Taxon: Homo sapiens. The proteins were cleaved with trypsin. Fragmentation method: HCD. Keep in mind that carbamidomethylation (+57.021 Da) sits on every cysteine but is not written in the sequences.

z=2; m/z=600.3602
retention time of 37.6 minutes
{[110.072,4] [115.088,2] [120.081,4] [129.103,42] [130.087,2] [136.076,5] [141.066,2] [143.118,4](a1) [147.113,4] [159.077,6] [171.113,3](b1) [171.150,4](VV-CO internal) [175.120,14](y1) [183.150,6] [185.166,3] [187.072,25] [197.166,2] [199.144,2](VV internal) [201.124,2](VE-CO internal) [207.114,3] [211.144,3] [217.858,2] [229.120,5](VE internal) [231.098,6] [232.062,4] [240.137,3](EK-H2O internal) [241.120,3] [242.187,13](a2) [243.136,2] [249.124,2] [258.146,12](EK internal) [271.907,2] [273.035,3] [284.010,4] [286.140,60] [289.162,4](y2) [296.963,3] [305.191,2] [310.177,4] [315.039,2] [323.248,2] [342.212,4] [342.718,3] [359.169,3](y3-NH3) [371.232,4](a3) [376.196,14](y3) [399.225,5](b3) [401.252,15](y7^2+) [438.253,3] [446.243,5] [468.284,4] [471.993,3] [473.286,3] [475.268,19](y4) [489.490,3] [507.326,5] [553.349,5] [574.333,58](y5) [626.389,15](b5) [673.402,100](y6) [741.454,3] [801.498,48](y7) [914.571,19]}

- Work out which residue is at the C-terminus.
  R, arginine.

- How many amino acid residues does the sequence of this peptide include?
  The peptide is 10 residues long.

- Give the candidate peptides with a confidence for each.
  1. (+42.01)-KVEKVVVSNR (almost certain)

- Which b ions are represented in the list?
  b1, b3 and b5.

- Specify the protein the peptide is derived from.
  Heat shock protein HSP 90-alpha (HSP90AA1, P07900), residues 582 to 591.

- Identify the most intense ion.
  Identity of m/z 673.402: y6 - the last 6 residues (VVVSNR), charge 1+.

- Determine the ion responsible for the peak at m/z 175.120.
  The m/z 175.120 peak is y1, meaning the last residue (R), charge 1+.